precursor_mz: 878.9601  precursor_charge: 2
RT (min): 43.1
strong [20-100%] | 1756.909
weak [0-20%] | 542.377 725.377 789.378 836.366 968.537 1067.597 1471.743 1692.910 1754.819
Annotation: y9 968.537 | y10 1067.597 | b7 789.378 | parent 1756.909
Leading candidate: VEGEM[+15.9949]KVPDVDIKGPK, about even, 60%

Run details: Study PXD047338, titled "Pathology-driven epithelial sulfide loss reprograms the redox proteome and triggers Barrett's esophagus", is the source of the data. The sample comes from Homo sapiens. Sample conditions: material: esophageal biopsy. The digest was prepared with trypsin. MS instrument: timsTOF Pro 2.